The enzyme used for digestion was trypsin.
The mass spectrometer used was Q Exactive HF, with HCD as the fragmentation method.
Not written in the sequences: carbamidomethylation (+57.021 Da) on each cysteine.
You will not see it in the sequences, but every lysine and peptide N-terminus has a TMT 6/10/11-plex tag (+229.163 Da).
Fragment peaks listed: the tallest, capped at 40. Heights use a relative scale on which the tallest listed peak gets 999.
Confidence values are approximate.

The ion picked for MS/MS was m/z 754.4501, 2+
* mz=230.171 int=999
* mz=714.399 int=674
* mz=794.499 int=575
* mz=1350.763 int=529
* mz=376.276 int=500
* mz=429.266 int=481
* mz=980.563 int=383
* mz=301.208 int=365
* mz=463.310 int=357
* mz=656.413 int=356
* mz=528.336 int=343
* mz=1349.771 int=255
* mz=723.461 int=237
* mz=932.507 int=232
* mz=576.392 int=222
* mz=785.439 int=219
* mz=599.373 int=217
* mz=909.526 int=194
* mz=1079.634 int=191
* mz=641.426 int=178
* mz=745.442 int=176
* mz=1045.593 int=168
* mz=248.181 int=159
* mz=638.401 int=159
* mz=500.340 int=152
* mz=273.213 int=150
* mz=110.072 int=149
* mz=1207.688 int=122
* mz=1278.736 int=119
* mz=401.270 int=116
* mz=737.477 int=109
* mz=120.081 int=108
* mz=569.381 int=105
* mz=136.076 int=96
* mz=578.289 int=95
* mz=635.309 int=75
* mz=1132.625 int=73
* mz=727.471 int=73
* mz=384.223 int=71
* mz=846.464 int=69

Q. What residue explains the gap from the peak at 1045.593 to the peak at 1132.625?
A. With a residue mass of 87.032, serine (S) matches the gap of 87.032.

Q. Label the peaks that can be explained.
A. 120.08 imm(F); 230.17 cleaved tag; 273.21 a1; 301.21 b1; 376.28 y1; 401.27 a2; 429.27 b2; 463.31 y2; 500.34 a3; 528.34 b3; 576.39 y3; 599.37 b4; 714.40 b5; 723.46 y4; 745.44 p-H2O²⁺; 785.44 b6; 794.50 y5; 909.53 y6; 932.51 b7; 980.56 y7; 1045.59 b8; 1079.63 y8; 1132.63 b9; 1207.69 y9

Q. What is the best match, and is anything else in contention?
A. AQVADAFLSK [near certain]

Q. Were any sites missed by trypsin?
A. None present.

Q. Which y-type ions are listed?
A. y1, y2, y3, y4, y5, y6, y7, y8 and y9.

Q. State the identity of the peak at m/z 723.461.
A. m/z 723.461 = y4; the last 4 residues (FLSK), charge 1+.

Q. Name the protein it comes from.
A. Conserved oligomeric Golgi complex subunit 6 (Cog6, Q68FP9), residues 150 to 159.